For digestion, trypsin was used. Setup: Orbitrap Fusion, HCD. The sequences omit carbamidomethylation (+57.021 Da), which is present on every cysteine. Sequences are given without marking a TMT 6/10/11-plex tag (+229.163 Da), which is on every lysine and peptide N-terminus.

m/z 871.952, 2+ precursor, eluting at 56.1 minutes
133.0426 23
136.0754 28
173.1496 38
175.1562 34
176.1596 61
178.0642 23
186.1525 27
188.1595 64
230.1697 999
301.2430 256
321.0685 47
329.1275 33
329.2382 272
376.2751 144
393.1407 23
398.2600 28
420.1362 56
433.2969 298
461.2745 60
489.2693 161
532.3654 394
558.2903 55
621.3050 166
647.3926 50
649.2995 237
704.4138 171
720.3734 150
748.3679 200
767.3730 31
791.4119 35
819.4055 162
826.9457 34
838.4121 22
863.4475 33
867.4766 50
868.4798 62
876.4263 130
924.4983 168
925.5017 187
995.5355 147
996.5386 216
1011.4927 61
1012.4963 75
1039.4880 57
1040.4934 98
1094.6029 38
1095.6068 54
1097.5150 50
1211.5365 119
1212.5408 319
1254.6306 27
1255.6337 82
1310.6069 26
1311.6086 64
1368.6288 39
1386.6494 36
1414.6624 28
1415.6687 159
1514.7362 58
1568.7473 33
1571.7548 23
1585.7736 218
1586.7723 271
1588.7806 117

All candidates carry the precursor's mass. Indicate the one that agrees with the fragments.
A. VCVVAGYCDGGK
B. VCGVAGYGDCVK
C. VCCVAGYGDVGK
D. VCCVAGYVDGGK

C
b and y ions that find a matching peak: 7 for A, 5 for B, 20 for C and 17 for D.

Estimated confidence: 99%
What each peak is:
- 230.17: whole tag
- 532.37: y3+
- 433.30: y2+
- 329.24: b1+
- 301.24: a1+
- 649.30: b3+
- 748.37: b4+
- 925.50: y7+ 13C
- 704.41: y5+
- 924.50: y7+
- 621.31: a3+
- 819.41: b5+
- 489.27: b2+
- 720.37: a4+
- 995.54: y8+
- 376.28: y1+
- 876.43: b6+
- 1211.54: b9+
- 1012.50: a7+ 13C
- 1011.49: a7+
- 461.27: a2+
- 1039.49: b7+
- 420.14: int. CCV
- 867.48: y6+
- 647.39: y4+
- 321.07: int. CC
- 1094.60: y9+
- 791.41: a5+
- 1414.66: y11+
- 136.08: Imm-Y
- 1254.63: y10+
- 1310.61: b10+
- 133.04: Imm-C(cam)
- 393.14: int. GYGD